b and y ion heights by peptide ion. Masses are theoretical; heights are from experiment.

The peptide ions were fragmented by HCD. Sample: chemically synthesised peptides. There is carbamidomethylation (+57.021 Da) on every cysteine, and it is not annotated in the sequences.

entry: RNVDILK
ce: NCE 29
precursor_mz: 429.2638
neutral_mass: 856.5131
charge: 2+
mz_array: [147.113,243.127,260.197,271.151,299.669,370.220,373.281,485.247,488.308,598.331,701.419,711.415]
intensity_array: [44,3,16,1,1,3,9,100,1,75,1,38]
assignment: ["y(1)","b(4)^2+","y(2)","b(2)","b(5)^2+","b(3)","y(3)","b(4)","y(4)","b(5)","y(6)","b(6)"]

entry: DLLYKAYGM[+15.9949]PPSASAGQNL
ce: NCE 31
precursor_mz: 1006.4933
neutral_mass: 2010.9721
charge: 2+
mz_array: [132.102,229.118,246.145,342.202,374.203,431.225,502.262,505.266,536.263,589.294,633.361,660.331,704.398,747.363,844.416,867.461,941.469,1071.518,1088.504,1145.526,1168.571,1352.656,1423.693,1581.762]
intensity_array: [1,25,17,25,3,4,3,8,2,5,3,3,14,2,10,10,100,27,2,3,2,2,2,1]
assignment: ["y(1)","b(2)","y(2)","b(3)","y(3)","y(4)","y(5)","b(4)","b(9)^2+","y(6)","b(5)","y(7)","b(6)","y(8)","y(9)","b(7)","y(10)","b(9)","y(11)","y(12)","b(10)","b(12)","b(13)","b(15)"]

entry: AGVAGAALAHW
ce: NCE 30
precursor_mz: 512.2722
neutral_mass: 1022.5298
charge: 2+
mz_array: [129.066,205.097,228.134,299.171,334.679,342.156,356.193,363.190,398.709,413.193,427.230,448.243,476.754,498.267,526.277,597.314,611.351,668.352,682.388,725.373,796.410,819.447,895.478,952.500]
intensity_array: [7,4,91,20,1,62,6,1,3,24,5,3,1,2,17,30,2,18,1,100,93,1,2,3]
assignment: ["b(2)","y(1)","b(3)","b(4)","y(6)^2+","y(2)","b(5)","y(7)^2+","y(8)^2+","y(3)","b(6)","y(9)^2+","y(10)^2+","b(7)","y(4)","y(5)","b(8)","y(6)","b(9)","y(7)","y(8)","b(10)","y(9)","y(10)"]

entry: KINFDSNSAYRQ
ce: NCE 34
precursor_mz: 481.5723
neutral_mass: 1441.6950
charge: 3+
mz_array: [147.076,233.624,242.186,269.143,303.178,309.666,312.659,356.229,369.680,453.719,466.241,503.298,537.278,618.325,624.310,705.357,738.353,819.400,825.385,906.432]
intensity_array: [11,3,5,1,16,2,1,9,1,2,100,11,44,19,33,9,4,7,2,2]
assignment: ["y(1)","y(3)^2+","b(2)","y(4)^2+","y(2)","b(5)^2+","y(5)^2+","b(3)","y(6)^2+","b(8)^2+","y(3)","b(4)","y(4)","b(5)","y(5)","b(6)","y(6)","b(7)","y(7)","b(8)"]

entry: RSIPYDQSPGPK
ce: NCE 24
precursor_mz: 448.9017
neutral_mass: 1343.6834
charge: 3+
mz_array: [147.113,199.624,227.642,244.140,244.166,301.187,307.169,357.224,364.682,366.687,398.240,454.277,485.272,494.740,613.330,617.341,728.357,732.367,891.421]
intensity_array: [5,3,22,3,3,3,2,100,2,3,18,3,22,10,24,19,43,10,9]
assignment: ["y(1)","y(4)^2+","b(4)^2+","b(2)","y(2)","y(3)","y(6)^2+","b(3)","y(7)^2+","b(6)^2+","y(4)","b(4)","y(5)","y(9)^2+","y(6)","b(5)","y(7)","b(6)","y(8)"]